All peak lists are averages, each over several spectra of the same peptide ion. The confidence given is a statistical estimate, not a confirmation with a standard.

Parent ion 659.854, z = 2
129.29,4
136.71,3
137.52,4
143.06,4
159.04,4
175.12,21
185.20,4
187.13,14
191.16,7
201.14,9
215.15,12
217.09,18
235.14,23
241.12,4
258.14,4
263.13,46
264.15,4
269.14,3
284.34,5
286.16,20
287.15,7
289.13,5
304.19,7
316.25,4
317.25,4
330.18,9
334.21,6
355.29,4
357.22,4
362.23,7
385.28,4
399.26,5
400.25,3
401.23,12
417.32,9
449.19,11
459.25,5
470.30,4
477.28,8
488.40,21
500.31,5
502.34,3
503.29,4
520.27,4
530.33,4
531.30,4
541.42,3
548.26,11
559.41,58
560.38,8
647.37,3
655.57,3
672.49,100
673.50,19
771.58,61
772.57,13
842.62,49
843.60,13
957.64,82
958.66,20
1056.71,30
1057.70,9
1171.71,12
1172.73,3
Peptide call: FDVDAVLAAIER
Chance of being right: 0.99
Mods: none
Calculated monoisotopic mass: 1317.6929 Da
Intensity explained: 79%
Backbone bonds with an ion: 11 of 11
Order not fixed by the main ion series: none
Matched peaks:
| m/z | ion |
|---|---|
| 175.12 | y1 |
| 304.19 | y2 |
| 417.32 | y3 |
| 488.40 | y4 |
| 559.41 | y5 |
| 672.49 | y6 |
| 771.58 | y7 |
| 842.62 | y8 |
| 957.64 | y9 |
| 1056.71 | y10 |
| 1171.71 | y11 |
| 263.13 | b2 |
| 362.23 | b3 |
| 477.28 | b4 |
| 548.26 | b5 |
| 647.37 | b6 |
| 286.16 | y2-H2O |
| 399.26 | y3-H2O |
| 541.42 | y5-H2O |
| 459.25 | b4-H2O |
| 530.33 | b5-H2O |
| 235.14 | a2 |
| 334.21 | a3 |
| 449.19 | a4 |
| 520.27 | a5 |
| 560.38 | y5 M+1 |
| 673.50 | y6 M+1 |
| 772.57 | y7 M+1 |
| 843.60 | y8 M+1 |
| 958.66 | y9 M+1 |
| 1057.70 | y10 M+1 |
| 1172.73 | y11 M+1 |

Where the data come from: The sample is from Zea mays. Spectra were acquired by HCD fragmentation. Fragment m/z values are accurate only to about 0.5.